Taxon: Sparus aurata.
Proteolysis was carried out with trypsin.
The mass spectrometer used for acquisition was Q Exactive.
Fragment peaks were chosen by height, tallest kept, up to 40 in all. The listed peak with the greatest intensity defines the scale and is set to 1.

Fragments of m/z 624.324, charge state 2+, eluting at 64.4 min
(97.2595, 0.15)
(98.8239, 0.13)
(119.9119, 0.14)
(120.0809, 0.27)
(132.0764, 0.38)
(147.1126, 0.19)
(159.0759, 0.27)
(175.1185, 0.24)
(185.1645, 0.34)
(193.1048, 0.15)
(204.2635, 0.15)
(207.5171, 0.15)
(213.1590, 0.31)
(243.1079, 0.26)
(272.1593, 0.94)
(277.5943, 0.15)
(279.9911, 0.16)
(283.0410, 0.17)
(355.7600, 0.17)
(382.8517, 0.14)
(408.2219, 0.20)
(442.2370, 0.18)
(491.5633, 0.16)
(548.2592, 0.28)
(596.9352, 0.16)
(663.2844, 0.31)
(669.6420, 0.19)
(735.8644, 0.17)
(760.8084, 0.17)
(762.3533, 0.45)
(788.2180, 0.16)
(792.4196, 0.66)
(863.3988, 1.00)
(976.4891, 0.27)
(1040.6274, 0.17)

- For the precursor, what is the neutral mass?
  First m/z − 1.00728, then × 2: 1246.633 Da.

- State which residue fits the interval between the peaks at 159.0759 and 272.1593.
  Observed difference: 113.0834. Matching residue: leucine or isoleucine (L/I). Residue mass: 113.0841.

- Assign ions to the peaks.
  y_1 +R (175.1185) | y_4 +QMN (548.2592) | y_5 +D (663.2844) | y_6 +V (762.3533) | y_7 +T (863.3988) | y_8 +I (976.4891) | b_2 +TG (159.0759) | b_3 +L (272.1593)

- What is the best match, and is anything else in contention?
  {"TGLITVDQMNR": "almost certain, 99%"}